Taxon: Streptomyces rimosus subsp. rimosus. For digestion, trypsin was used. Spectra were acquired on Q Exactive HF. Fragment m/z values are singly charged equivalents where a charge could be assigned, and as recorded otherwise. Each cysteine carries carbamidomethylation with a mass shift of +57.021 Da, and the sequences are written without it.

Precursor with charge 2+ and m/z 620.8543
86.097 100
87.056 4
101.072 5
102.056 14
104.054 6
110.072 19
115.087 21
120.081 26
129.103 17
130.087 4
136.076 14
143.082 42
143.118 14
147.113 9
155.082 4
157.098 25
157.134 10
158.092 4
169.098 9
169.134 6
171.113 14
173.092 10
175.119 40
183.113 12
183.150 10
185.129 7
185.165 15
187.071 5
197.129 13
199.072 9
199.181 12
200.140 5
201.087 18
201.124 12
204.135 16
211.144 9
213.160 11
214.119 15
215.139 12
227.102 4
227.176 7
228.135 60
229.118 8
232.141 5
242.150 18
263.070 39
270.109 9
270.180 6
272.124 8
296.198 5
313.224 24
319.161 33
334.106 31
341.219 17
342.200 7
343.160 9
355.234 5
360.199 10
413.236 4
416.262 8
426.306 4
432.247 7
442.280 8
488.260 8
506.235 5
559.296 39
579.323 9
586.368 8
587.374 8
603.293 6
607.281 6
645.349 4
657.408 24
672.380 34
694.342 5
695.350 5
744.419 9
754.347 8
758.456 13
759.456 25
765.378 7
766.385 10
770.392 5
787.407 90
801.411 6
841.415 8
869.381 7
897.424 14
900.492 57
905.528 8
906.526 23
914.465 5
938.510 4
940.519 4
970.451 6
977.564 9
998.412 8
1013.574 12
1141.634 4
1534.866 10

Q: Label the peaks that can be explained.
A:
mz,ion
175.119,y(1) +R
232.141,y(2) +G
360.199,y(4) +GA
488.260,y(5) +Q
559.296,y(6) +A
672.380,y(7) +I
787.407,y(8) +D
900.492,y(9) +I
1013.574,y(10) +L
1141.634,y(12) +GA
157.098,b(2) +VG
228.135,b(3) +A
341.219,b(4) +L
158.092,y(1)-NH3
129.103,a(2)
200.140,a(3)
313.224,a(4)
242.150,internal-GAL
355.234,internal-GALI
86.097,imm(L/I)
101.072,imm(Q)

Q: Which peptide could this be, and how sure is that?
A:
1) VGALIDIAQGAGR [0.99]

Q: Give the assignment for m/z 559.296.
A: The ion y(6) gives the peak at m/z 559.296; it corresponds to the last 6 residues (AQGAGR), charge 1+.